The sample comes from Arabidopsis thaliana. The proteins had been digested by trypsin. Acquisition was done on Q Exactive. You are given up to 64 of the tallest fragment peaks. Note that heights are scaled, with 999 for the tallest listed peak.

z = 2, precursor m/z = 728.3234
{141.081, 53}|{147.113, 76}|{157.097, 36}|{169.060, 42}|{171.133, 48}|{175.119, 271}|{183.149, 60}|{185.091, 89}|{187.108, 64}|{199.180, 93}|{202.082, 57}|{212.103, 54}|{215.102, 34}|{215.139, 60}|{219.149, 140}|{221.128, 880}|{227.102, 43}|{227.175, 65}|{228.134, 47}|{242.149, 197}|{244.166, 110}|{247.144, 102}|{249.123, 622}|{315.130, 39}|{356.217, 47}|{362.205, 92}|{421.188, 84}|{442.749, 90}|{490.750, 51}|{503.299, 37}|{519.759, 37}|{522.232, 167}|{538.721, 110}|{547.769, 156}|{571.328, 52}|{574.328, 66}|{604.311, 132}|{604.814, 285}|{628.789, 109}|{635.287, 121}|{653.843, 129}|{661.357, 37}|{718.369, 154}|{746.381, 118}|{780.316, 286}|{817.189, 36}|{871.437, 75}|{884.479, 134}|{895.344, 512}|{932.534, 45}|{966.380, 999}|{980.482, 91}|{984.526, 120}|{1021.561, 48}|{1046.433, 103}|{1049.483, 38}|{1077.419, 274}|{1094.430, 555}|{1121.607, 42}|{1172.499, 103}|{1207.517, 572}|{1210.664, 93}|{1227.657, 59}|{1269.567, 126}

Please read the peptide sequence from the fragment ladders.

The precursor appears at m/z 728.3234 with charge 2+; its neutral mass is 1454.632 Da.

y ladder (C-terminus first), start = water + proton (19.018):
y1 175.119: +156.101 = R
y3 421.188: +246.069 = tentatively D + M, order unknown
y4 522.232: +101.044 = T
y6 780.316: +258.084 = possibly E + E
y7 895.344: +115.028 = D
y8 966.380: +71.036 = A
y9 1094.430: +128.050 = Q
y10 1207.517: +113.087 = L/I
MH+ exceeds the last y ion by 248.12, corresponding to tentatively F + T, order unknown

Beginning at a proton (1.007), read the b ions from the N-terminus:
b2 249.123: +248.116 = tentatively F + T, order unknown
b3 362.205: +113.082 = L/I

Combined: [248.116 Da]LQAD[258.084 Da]T[246.069 Da]R. These steps give only the mass of each gap. I and L are not distinguished.

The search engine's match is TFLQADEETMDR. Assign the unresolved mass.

248.116 Da is TF, whose residues add up to 248.116.
258.084 Da is EE, whose residues add up to 258.085.
246.069 Da is MD, whose residues add up to 246.067.
The whole peptide comes to 1454.635 Da, against 1454.632 measured.

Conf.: firm
Fragment annotation: 175.119 is y1, 421.188 is y3, 522.232 is y4, 780.316 is y6, 895.344 is y7, 966.380 is y8, 1094.430 is y9, 1207.517 is y10, 249.123 is b2, 362.205 is b3, 1077.419 is y9-NH3, 538.721 is y9-H2O^2, 221.128 is a2, 242.149 is internal LQ, 315.130 is internal QAD